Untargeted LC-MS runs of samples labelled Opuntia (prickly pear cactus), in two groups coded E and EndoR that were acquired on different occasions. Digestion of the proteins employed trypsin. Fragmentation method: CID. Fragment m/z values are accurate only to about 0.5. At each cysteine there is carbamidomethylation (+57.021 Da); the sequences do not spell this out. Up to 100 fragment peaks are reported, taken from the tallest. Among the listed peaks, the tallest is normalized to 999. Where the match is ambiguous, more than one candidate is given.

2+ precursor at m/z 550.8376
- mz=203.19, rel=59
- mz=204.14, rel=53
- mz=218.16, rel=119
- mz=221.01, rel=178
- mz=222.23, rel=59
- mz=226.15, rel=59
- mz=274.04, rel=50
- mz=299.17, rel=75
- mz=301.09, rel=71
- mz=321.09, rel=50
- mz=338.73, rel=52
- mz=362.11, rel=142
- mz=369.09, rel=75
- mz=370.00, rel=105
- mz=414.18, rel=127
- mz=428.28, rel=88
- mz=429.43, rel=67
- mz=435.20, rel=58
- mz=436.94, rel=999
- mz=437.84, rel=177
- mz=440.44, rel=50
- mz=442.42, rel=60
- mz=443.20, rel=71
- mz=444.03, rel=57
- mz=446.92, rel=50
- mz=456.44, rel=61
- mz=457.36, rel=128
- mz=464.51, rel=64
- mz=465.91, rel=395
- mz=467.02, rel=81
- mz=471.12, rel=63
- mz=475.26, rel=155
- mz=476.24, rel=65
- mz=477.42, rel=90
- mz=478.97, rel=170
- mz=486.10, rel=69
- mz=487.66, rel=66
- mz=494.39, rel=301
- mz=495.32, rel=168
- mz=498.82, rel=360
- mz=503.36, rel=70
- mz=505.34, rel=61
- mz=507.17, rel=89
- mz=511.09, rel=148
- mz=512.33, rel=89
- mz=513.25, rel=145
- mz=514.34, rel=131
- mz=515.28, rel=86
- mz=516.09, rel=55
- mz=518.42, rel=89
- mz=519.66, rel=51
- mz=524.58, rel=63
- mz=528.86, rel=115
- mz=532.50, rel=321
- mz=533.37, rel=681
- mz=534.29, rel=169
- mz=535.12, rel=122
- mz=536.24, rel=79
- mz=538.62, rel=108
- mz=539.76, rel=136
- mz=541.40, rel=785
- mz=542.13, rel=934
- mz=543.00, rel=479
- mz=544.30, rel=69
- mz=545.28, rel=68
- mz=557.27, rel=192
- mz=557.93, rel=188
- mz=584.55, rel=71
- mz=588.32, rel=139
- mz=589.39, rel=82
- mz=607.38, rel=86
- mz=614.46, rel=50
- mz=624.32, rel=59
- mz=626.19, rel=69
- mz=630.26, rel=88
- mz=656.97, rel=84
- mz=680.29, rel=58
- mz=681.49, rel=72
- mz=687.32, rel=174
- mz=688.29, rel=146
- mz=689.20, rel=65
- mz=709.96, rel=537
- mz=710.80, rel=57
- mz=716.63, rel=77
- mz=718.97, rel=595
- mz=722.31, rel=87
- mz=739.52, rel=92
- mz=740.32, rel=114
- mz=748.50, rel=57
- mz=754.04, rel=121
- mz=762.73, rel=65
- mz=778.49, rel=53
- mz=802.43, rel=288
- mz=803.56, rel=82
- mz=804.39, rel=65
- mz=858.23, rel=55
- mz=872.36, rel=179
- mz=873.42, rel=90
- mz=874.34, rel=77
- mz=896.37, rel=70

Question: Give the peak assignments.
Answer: y3 (362.11), y4 (475.26), y5 (588.32), y6 (687.32), y7 (802.43), y8(2+) (465.91), y9(2+) (494.39), b3 (299.17), b4 (414.18), b5 (513.25), b7 (739.52), b7-NH3 (722.31), parent-H2O(2+) (542.13), y4 13C (476.24), y7 13C (803.56)

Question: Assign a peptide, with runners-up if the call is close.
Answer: IGKDVIITNK (99%)

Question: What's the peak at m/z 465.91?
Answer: The ion at m/z 465.91 is y8(2+), corresponding to the last 8 residues (KDVIITNK), charge 2+.

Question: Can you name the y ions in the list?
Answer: y3, y4, y5, y6, y7, y8 and y9.